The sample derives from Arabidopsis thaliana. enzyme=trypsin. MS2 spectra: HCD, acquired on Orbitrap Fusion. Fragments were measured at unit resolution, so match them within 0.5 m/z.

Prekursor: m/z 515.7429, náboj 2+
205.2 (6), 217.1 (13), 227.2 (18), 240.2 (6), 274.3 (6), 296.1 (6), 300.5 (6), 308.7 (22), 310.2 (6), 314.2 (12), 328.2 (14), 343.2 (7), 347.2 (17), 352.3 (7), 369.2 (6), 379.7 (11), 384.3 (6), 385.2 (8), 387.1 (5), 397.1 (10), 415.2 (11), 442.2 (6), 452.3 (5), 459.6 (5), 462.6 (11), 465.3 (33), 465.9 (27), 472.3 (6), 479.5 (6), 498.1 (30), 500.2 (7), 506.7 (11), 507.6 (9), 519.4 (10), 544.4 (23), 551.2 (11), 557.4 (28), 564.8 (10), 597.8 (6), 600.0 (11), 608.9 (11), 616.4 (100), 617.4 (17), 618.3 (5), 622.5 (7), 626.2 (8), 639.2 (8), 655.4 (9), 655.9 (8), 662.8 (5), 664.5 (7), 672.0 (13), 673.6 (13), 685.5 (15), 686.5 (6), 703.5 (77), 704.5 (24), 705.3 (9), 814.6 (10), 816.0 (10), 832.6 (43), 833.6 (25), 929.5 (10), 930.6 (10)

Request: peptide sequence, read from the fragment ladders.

The precursor's neutral mass is 1029.471 Da, given m/z 515.7429 and charge 2+.

y ions: C-terminus first, starting mass water plus a proton (19.018):
y 347.2: +328.2 = a stretch that the mass alone does not identify
y 462.6: +115.4 = D
y 519.4: +56.8 = G
y 616.4: +97.0 = P
y 703.5: +87.1 = S
y 832.6: +129.1 = E
y 929.5: +96.9 = P
The last y ion falls 101.0 short of MH+, which corresponds to T

We read the b series from the N-terminus, starting from a proton (1.007):
b 328.2: +327.2 = a stretch that the mass alone does not identify
b 415.2: +87.0 = S

Together the steps give TPESPGD<gap 328.2>, with each open stretch written as its mass.

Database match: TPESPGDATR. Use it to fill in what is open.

328.2 Da is ATR, whose residues add up to 328.186.
Peptide mass: 1029.473 Da (calculated).

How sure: 0.99
Fragment ions: b3-H2O = 310.2, b3 = 328.2, y3 = 347.2, y7²⁺ = 352.3, b4 = 415.2, y4 = 462.6, y9²⁺ = 465.3, prec-H2O²⁺ = 506.7, y5 = 519.4, y6 = 616.4, y6 iso1 = 617.4, y7-H2O = 685.5, y7 = 703.5, y7 iso1 = 704.5, y8 = 832.6, y8 iso1 = 833.6, y9 = 929.5